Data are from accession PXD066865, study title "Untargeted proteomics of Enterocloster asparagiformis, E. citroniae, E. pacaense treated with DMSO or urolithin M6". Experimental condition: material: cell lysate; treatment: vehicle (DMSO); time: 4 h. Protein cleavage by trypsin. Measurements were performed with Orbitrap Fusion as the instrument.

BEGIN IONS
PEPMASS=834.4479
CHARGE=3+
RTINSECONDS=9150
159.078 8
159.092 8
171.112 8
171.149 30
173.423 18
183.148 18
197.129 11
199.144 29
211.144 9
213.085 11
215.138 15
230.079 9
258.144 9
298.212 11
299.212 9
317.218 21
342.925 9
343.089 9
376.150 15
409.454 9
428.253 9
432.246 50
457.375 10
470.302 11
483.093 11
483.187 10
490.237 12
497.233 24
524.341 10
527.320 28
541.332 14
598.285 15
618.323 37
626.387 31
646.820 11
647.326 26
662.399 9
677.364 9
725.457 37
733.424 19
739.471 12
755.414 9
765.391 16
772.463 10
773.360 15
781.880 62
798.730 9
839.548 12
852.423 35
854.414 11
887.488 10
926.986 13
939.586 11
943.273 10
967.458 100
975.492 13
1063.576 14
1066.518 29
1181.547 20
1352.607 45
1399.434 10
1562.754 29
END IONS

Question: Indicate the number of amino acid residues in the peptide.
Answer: 24 residues in total.

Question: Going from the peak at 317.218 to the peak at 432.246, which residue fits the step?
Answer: The match is asparagine (N) with deamidation: gap 115.028, residue mass 115.027.

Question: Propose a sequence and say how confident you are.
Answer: VVVTGLGVITPIGNDVDSFWN[Deamidated]GIK, 99%

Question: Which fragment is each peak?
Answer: y3 at 317.218, y4 at 432.246, y5 at 618.323, y6 at 765.391, y7 at 852.423, y8 at 967.458, y9 at 1066.518, y10 at 1181.547, y12 at 1352.607, y14 at 1562.754, y14++ at 781.880, b2 at 199.144, b3 at 298.212, b7 at 626.387, b8 at 725.457, b10 at 939.586, y14-NH3++ at 773.360, a2 at 171.149, internal TG at 159.078, internal GL at 171.112, internal PI-CO at 183.148, internal IT-H2O at 197.129, internal PI at 211.144, internal IT at 215.138, internal ND at 230.079, internal VTG at 258.144, internal PIGND at 497.233, immonium W at 159.092